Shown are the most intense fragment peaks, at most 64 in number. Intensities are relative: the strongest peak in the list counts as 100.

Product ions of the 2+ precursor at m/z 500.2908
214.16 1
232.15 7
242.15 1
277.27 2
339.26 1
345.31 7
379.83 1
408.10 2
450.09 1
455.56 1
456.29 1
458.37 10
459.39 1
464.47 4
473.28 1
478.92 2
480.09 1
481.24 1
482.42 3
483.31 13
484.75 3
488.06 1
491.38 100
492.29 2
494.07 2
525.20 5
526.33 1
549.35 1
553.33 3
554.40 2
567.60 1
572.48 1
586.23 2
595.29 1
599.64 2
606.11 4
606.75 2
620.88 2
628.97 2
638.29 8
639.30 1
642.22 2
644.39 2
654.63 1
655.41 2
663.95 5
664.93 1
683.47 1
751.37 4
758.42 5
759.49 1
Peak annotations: 232.15 is y2; 345.31 is y3; 458.37 is y4; 459.39 is y4 isotope; 491.38 is p-18^2; 525.20 is b4-17; 526.33 is b4-17 isotope; 638.29 is b5-17; 639.30 is b5-17 isotope; 644.39 is y5; 751.37 is b6-17; 758.42 is y6; 759.49 is y6 isotope
Putative peptide: QINWLLGR
How sure: confident
Other possibilities: none close
Mods: none
Formula: C46H74N14O11
Monoisotopic mass: 998.5661 Da
Error: +0.9 ppm
Intensity explained: 66%
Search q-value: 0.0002
Observed mass: 998.567 Da
Order not fixed by the main ion series: Q1-I2, G7-R8

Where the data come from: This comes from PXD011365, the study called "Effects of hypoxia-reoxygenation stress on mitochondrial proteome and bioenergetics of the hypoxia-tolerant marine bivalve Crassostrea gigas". The sample under study is from Magallana gigas. Sample details: material: gill mitochondria; extract: phosphoprotein-enriched mitochondrial proteins. Cleavage enzyme: trypsin. Expect fragment mass errors of up to 0.5 m/z.